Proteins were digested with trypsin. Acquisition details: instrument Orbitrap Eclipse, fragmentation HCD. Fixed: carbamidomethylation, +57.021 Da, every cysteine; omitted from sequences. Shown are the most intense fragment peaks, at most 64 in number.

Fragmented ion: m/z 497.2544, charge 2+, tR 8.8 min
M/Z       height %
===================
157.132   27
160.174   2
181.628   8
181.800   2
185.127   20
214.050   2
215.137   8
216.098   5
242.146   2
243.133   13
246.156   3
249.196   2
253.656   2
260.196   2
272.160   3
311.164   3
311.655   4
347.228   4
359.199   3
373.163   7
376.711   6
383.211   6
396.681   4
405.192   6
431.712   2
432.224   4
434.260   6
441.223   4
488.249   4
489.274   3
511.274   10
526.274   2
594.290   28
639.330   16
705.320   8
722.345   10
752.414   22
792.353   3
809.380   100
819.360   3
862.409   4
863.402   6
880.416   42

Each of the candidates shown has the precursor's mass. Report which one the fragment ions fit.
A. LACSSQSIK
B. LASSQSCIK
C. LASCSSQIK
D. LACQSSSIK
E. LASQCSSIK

The answer is E. Ion matches (b and y): 6 for A, 8 for B, 7 for C, 7 for D and 10 for E.

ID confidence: 99%
Fragment assignments: 157.132 -> a2+ | 185.127 -> b2+ | 216.098 -> int SQ | 260.196 -> y2+ | 272.160 -> b3+ | 347.228 -> y3+ | 396.681 -> y7-NH3++ | 405.192 -> y7++ | 434.260 -> y4+ | 488.249 -> parent-H2O++ | 594.290 -> y5+ | 705.320 -> y6-NH3+ | 722.345 -> y6+ | 792.353 -> y7-NH3+ | 809.380 -> y7+ | 862.409 -> y8-H2O+ | 880.416 -> y8+